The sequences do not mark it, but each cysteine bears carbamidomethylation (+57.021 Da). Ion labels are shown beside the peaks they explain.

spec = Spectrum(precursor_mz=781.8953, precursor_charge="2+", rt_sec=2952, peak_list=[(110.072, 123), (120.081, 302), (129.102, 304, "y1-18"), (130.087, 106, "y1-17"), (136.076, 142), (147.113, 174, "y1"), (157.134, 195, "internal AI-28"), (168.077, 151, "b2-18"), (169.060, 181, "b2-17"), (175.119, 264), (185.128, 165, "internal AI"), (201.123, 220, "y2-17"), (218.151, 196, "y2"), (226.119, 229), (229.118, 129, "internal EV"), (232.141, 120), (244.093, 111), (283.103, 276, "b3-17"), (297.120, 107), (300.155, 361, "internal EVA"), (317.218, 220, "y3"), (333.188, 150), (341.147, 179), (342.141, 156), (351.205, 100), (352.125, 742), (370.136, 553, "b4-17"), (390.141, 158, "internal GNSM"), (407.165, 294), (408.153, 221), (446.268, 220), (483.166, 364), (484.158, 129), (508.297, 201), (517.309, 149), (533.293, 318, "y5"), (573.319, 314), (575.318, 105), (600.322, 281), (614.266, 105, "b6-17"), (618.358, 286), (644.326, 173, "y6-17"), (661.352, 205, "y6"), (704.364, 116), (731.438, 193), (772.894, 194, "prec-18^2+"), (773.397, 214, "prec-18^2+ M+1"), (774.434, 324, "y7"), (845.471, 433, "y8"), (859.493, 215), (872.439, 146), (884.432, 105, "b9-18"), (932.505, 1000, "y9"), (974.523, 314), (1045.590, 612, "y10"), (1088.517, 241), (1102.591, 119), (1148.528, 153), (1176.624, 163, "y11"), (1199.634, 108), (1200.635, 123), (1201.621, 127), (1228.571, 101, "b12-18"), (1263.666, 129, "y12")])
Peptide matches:
  QGNSMLSAIQSEVAK (confidence 99%)
Mods: none; Formula: C64H111N19O24S; Error: -0.6 ppm; Matched intensity: 51%; From protein: Ubiquitin carboxyl-terminal hydrolase isozyme L5 (UCHL5, Q9Y5K5); Taxon: Homo sapiens; Neutral mass: 1561.776 Da; Order not shown by the fragments: Q1-N3, S11-E12

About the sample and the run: The sample under study is from Homo sapiens. How were the ions fragmented? By HCD.